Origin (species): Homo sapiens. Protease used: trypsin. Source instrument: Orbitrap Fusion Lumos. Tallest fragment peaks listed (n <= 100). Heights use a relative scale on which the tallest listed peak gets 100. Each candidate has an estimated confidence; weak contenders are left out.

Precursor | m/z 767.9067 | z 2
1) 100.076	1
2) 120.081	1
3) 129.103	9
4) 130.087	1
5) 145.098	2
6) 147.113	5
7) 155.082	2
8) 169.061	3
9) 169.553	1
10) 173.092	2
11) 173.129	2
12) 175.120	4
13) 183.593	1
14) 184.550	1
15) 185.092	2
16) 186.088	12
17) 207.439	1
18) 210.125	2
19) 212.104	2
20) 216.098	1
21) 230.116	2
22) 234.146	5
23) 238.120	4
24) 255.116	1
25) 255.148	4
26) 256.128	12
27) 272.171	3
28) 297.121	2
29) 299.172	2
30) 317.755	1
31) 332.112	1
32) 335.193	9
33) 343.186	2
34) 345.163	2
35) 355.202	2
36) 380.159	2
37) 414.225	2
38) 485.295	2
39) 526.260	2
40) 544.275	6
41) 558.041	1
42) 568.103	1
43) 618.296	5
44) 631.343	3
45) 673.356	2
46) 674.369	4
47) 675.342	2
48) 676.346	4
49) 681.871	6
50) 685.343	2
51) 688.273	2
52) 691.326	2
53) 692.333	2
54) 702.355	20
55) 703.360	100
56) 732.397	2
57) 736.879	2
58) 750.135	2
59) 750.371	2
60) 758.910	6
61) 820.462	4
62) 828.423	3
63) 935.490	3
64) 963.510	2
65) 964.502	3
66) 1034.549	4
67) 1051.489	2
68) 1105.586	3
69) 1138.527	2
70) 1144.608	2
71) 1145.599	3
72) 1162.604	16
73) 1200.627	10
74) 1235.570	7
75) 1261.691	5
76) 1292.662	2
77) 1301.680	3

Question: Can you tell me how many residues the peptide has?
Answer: The peptide is 15 residues long.

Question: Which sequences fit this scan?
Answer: ATTVGAVDRLTDTSK, 99%

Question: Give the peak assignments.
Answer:
m/z 147.113: y1
m/z 234.146: y2
m/z 335.193: y3
m/z 820.462: y7
m/z 935.490: y8
m/z 1034.549: y9
m/z 1105.586: y10
m/z 1162.604: y11
m/z 1261.691: y12
m/z 631.343: y12(2+)
m/z 681.871: y13(2+)
m/z 732.397: y14(2+)
m/z 173.092: b2
m/z 1200.627: b12
m/z 1301.680: b13
m/z 129.103: y1-H2O
m/z 130.087: y1-NH3
m/z 1144.608: y11-H2O
m/z 1145.599: y11-NH3
m/z 673.356: y13-NH3(2+)
m/z 155.082: b2-H2O
m/z 256.128: b3-H2O
m/z 355.202: b4-H2O
m/z 145.098: a2
m/z 758.910: parent-H2O(2+)